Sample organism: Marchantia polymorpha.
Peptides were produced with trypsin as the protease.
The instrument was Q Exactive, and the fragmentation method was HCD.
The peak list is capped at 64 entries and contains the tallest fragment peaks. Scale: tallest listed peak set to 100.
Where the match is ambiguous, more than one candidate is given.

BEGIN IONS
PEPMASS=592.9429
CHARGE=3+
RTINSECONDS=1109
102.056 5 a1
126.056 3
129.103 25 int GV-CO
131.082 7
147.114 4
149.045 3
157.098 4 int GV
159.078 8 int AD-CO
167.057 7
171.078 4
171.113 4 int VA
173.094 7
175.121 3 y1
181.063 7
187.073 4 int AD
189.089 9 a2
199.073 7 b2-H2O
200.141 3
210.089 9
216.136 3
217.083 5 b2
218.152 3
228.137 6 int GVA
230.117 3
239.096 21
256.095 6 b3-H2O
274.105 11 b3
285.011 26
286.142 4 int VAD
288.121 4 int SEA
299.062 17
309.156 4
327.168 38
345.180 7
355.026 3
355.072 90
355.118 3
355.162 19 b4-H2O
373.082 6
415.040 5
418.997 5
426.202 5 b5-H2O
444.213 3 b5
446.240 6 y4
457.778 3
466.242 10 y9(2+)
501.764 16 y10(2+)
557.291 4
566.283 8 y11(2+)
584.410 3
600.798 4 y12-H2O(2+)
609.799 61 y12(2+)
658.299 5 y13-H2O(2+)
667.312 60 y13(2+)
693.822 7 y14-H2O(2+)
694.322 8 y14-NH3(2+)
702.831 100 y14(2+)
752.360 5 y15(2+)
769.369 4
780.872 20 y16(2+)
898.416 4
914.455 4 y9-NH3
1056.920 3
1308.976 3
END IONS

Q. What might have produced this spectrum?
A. ESGVADSEAGSNARPSSR
ID confidence: confident, 99%

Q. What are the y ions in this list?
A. y1, y4, y9, y10, y11, y12, y13, y14, y15 and y16.

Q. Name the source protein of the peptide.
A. Uncharacterized protein (AXG93_115s1070, A0A176W5V1), residues 620 to 637 (not unique: other genes encoding it, 1).

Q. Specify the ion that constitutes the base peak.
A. m/z 702.831 is identified as y14(2+), representing the last 14 residues (ADSEAGSNARPSSR), charge 2+.

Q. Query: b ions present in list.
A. b2, b3 and b5.